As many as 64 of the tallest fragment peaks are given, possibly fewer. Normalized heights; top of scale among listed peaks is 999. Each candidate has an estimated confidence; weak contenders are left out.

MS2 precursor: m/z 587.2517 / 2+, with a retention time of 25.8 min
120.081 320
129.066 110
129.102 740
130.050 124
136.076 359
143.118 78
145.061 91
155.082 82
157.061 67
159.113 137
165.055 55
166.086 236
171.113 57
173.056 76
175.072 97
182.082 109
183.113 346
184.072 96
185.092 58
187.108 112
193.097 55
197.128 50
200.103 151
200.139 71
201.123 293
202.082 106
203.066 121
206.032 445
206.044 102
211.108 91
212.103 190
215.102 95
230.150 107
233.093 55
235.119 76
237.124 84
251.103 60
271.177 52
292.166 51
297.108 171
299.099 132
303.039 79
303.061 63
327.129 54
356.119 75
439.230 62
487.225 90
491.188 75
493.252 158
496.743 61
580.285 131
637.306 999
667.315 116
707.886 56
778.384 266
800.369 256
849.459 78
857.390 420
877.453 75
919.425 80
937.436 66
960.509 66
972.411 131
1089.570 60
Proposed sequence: GGSDGYGSGRGFG
Probability: 99%
Close rivals: none found
Chemical formula: C48H68N16O19 | Matched intensity: 34% | Cleavages seen: 6 of 12 | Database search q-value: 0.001 | Protein: Heterogeneous nuclear ribonucleoproteins A2/B1 (HNRNPA2B1, P22626) | Position in protein: 229-241 | Precursor neutral mass: 1172.489 Da | Peptide ends: one end was not made by the enzyme
Fragment assignments:
m/z 120.081: imm. F
m/z 136.076: imm. Y
m/z 184.072: b3-H2O+
m/z 202.082: b3+
m/z 299.099: b4-H2O+
m/z 356.119: b5-H2O+
m/z 493.252: y5+
m/z 580.285: y6+
m/z 637.306: y7+
m/z 800.369: y8+
m/z 857.390: y9+
m/z 972.411: y10+

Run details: The material is from Homo sapiens. Conditions of this sample: material: organoid conditioned medium; treatment: forskolin; dose: 10 µM; time: 24 h secretion after 5 days differentiation; extract: 10 kDa filtrate, endogenous peptides. The proteins were cleaved with trypsin. MS2 spectra: HCD, acquired on Q Exactive HF.